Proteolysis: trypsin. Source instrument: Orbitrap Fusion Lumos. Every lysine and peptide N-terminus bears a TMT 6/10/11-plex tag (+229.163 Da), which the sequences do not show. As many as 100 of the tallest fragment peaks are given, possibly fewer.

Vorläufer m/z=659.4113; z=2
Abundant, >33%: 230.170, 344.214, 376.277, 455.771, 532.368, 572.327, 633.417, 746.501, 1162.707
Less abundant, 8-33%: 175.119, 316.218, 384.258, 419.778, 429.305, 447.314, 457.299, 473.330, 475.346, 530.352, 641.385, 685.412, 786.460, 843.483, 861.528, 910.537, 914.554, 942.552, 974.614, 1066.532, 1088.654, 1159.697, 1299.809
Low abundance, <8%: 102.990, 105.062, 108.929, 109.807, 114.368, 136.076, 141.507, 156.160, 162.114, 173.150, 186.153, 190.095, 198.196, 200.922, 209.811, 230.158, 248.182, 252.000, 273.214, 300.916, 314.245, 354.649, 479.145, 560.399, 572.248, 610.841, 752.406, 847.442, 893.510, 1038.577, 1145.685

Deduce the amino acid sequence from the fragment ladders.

Precursor (2+) at m/z 659.4113: neutral mass 1316.808 Da.

y series, read from the C-terminus, beginning at water plus a proton (19.018):
y1 376.277: +357.259 = K(+229.16)
y2 475.346: +99.069 = V
y3 532.368: +57.022 = G
y4 633.417: +101.049 = T
y5 746.501: +113.084 = L/I
y6 861.528: +115.027 = D
y7 974.614: +113.086 = L/I
Taking the last y ion from MH+ leaves 343.20 = N with the terminal +229.16

b series | from N-terminus | start H+ (1.007):
b1 344.214: +343.207 = N with the terminal +229.16
b2 457.299: +113.085 = L/I
b3 572.327: +115.028 = D
b4 685.412: +113.085 = L/I
b5 786.460: +101.048 = T
b6 843.483: +57.023 = G
b7 942.552: +99.069 = V
(MH+ - H2O) less the final b ion: 357.25 = K(+229.16)

The assignment is NLDITGVK, and calculation gives its mass as 1316.807 Da. These steps cannot tell L from I.

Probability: 99%
Fragment matches:
| m/z | ion |
|---|---|
| 230.17 | intact tag |
| 316.22 | a1 |
| 344.21 | b1 |
| 376.28 | y1 |
| 429.31 | a2 |
| 457.30 | b2 |
| 475.35 | y2 |
| 532.37 | y3 |
| 572.33 | b3 |
| 633.42 | y4 |
| 685.41 | b4 |
| 746.50 | y5 |
| 786.46 | b5 |
| 843.48 | b6 |
| 861.53 | y6 |
| 914.55 | a7 |
| 942.55 | b7 |
| 974.61 | y7 |